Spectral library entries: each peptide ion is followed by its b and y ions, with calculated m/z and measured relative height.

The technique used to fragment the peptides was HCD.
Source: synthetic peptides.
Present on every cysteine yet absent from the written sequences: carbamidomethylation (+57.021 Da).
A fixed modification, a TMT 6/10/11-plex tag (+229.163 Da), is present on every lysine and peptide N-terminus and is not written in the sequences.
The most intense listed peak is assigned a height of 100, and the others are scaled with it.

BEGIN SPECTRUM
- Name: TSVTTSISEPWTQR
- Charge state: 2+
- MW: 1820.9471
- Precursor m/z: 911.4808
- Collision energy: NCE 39
175.119,"48.0" [y1]
303.178,"11.0" [y2]
331.218,"31.0" [b1]
418.250,"64.0" [b2]
517.318,"48.0" [b3]
618.366,"26.0" [b4]
687.357,"100.0" [y5]
719.414,"24.0" [b5]
806.446,"26.0" [b6]
903.432,"21.0" [y7]
919.530,"19.0" [b7]
1006.562,"27.0" [b8]
1103.548,"16.0" [y9]
1135.604,"42.0" [b9]
1305.643,"33.0" [y11]
1491.744,"20.0" [y13]
END SPECTRUM

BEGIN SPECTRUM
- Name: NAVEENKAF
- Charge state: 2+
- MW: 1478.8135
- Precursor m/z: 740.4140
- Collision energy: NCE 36
344.213,"80.0" [b1]
415.250,"100.0" [b2]
514.319,"72.0" [b3]
594.381,"28.0" [y3]
622.356,"69.0" [b7^2]
643.361,"67.0" [b4]
657.875,"46.0" [b8^2]
708.424,"45.0" [y4]
772.404,"52.0" [b5]
837.467,"40.0" [y5]
886.447,"38.0" [b6]
966.509,"56.0" [y6]
1065.578,"32.0" [y7]
1136.615,"37.0" [y8]
END SPECTRUM

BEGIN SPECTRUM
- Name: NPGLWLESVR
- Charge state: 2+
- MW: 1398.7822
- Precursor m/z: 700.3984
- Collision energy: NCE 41
175.119,"73.0" [y1]
274.187,"11.0" [y2]
344.213,"100.0" [b1]
361.219,"46.0" [y3]
441.266,"5.0" [b2]
490.262,"11.0" [y4]
498.287,"31.0" [b3]
603.346,"14.0" [y5]
611.371,"74.0" [b4]
789.425,"18.0" [y6]
797.451,"46.0" [b5]
902.509,"10.0" [y7]
910.535,"12.0" [b6]
959.531,"14.0" [y8]
1039.577,"16.0" [b7]
1056.584,"72.0" [y9]
1126.609,"3.0" [b8]
END SPECTRUM

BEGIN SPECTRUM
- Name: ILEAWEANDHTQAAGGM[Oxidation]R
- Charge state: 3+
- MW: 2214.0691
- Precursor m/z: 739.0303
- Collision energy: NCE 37
175.119,"21.0" [y1]
343.254,"35.0" [b1]
379.176,"2.0" [y3]
436.197,"6.0" [y4]
456.338,"24.0" [b2]
472.722,"5.0" [y9^2]
507.234,"8.0" [y5]
530.235,"2.0" [y10^2]
578.271,"11.0" [y6]
585.381,"63.0" [b3]
587.257,"2.0" [y11^2]
622.775,"1.0" [y12^2]
656.418,"100.0" [b4]
704.857,"12.0" [b10^2]
706.330,"22.0" [y7]
755.380,"16.0" [b11^2]
807.378,"18.0" [y8]
819.410,"9.0" [b12^2]
842.497,"50.0" [b5]
854.928,"8.0" [b13^2]
890.447,"3.0" [b14^2]
918.958,"2.0" [b15^2]
947.468,"2.0" [b16^2]
971.540,"40.0" [b6]
1042.577,"16.0" [b7]
1156.620,"8.0" [b8]
1173.507,"1.0" [y11]
1244.544,"2.0" [y12]
1271.647,"32.0" [b9]
1408.706,"1.0" [b10]
END SPECTRUM

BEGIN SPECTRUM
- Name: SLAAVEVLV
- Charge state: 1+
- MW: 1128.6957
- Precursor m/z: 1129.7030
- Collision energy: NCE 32
317.202,"12.0" [b1]
430.286,"21.0" [b2]
501.323,"40.0" [b3]
572.361,"72.0" [b4]
671.429,"55.0" [b5]
800.472,"100.0" [b6]
899.540,"61.0" [b7]
1012.624,"24.0" [b8]
END SPECTRUM

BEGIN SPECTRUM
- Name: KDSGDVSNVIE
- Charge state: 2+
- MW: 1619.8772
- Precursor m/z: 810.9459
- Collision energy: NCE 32
148.060,"2.0" [y1]
261.145,"7.0" [y2]
481.271,"36.0" [b5^2]
530.806,"9.0" [b6^2]
574.322,"17.0" [b7^2]
587.428,"2.0" [b1]
631.343,"100.0" [b8^2]
680.877,"40.0" [b9^2]
702.455,"3.0" [b2]
737.419,"7.0" [b10^2]
961.535,"7.0" [b5]
1060.604,"2.0" [b6]
1147.636,"2.0" [b7]
1261.679,"7.0" [b8]
1360.747,"2.0" [b9]
END SPECTRUM

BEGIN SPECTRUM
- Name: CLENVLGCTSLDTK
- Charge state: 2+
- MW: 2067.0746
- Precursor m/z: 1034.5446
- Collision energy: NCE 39
376.276,"35.0" [y1]
390.201,"68.0" [b1]
477.323,"100.0" [y2]
503.285,"23.0" [b2]
592.350,"18.0" [y3]
632.328,"35.0" [b3]
705.434,"7.0" [y4]
746.370,"58.0" [b4]
792.466,"9.0" [y5]
845.439,"33.0" [b5]
893.514,"6.0" [y6]
958.523,"16.0" [b6]
1015.544,"5.0" [b7]
1053.545,"4.0" [y7]
1110.566,"16.0" [y8]
1175.575,"3.0" [b8]
1223.650,"10.0" [y9]
1276.623,"1.0" [b9]
1322.719,"2.0" [y10]
1363.655,"1.0" [b10]
1436.762,"2.0" [y11]
1591.766,"2.0" [b12]
END SPECTRUM

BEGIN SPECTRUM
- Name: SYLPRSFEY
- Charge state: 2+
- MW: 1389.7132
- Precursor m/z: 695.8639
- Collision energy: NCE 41
182.081,"8.0" [y1]
311.124,"2.0" [y2]
317.202,"26.0" [b1]
423.755,"13.0" [b5^2]
467.271,"2.0" [b6^2]
480.266,"71.0" [b2]
540.806,"2.0" [b7^2]
593.350,"100.0" [b3]
605.327,"6.0" [b8^2]
690.402,"4.0" [b4]
701.325,"2.0" [y5]
798.378,"18.0" [y6]
911.462,"9.0" [y7]
1074.526,"12.0" [y8]
END SPECTRUM

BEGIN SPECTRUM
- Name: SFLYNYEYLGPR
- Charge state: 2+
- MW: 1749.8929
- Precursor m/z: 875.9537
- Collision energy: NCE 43
175.119,"25.0" [y1]
272.172,"18.0" [y2]
317.202,"100.0" [b1]
329.193,"27.0" [y3]
442.277,"15.0" [y4]
464.271,"90.0" [b2]
577.355,"81.0" [b3]
605.341,"35.0" [y5]
734.383,"7.0" [y6]
740.418,"41.0" [b4]
854.461,"54.0" [b5]
897.446,"6.0" [y7]
1011.489,"7.0" [y8]
1017.524,"12.0" [b6]
1146.567,"11.0" [b7]
1174.553,"9.0" [y9]
1287.637,"3.0" [y10]
1434.705,"3.0" [y11]
END SPECTRUM

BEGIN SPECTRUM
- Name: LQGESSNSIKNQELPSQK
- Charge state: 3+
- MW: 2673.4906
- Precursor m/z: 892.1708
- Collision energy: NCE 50
343.254,"100.0" [b1]
376.276,"52.0" [y1]
471.313,"57.0" [b2]
504.334,"16.0" [y2]
528.334,"25.0" [b3]
591.366,"20.0" [y3]
657.377,"41.0" [b4]
688.419,"54.0" [y4]
744.409,"20.0" [b5]
801.503,"7.0" [y5]
831.441,"13.0" [b6]
930.546,"4.0" [y6]
945.484,"25.0" [b7]
1032.516,"18.0" [b8]
1145.600,"6.0" [b9]
END SPECTRUM